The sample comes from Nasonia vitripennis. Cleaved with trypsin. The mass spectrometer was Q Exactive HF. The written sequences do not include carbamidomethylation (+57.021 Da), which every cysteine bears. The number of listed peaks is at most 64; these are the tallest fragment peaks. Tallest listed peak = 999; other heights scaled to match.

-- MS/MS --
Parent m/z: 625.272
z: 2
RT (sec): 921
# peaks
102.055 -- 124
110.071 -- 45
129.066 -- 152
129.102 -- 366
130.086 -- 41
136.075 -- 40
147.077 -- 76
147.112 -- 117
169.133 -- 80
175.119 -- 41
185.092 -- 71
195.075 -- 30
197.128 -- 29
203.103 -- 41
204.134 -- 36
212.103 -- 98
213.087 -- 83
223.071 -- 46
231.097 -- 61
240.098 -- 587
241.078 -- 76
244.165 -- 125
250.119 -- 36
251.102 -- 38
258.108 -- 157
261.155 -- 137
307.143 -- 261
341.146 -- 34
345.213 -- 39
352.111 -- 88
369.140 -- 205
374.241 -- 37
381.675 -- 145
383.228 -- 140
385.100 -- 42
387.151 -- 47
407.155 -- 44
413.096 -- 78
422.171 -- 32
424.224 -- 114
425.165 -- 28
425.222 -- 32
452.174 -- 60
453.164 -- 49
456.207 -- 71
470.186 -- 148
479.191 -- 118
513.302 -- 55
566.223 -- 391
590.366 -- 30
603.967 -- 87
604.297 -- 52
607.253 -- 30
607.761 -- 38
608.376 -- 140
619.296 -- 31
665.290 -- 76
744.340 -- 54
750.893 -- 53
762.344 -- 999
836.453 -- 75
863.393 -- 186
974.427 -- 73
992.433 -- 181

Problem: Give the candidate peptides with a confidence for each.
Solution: EQETPVSGDCK - confident, 99%

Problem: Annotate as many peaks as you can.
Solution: 762.344 y7, 240.098 b2-18, 566.223 y5, 129.102 y1-18, 307.143 y2, 369.140 b3-18, 863.393 y8, 992.433 y9, 258.108 b2, 470.186 b4-18, 381.675 y7(2+), 102.055 a1, 479.191 y4, 147.112 y1, 213.087 internal ET-18, 169.133 internal PV-28, 665.290 y6, 974.427 y9-18, 456.207 internal QETP, 231.097 internal ET, 744.340 y7-18, 387.151 b3, 203.103 internal ET-28, 130.086 y1-17, 422.171 y3, 197.128 internal PV

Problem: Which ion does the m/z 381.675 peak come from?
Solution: m/z 381.675 = y7(2+); the last 7 residues (PVSGDCK), charge 2+.

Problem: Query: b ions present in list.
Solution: b2 and b3.

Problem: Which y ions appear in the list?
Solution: y1, y2, y3, y4, y5, y6, y7, y8 and y9.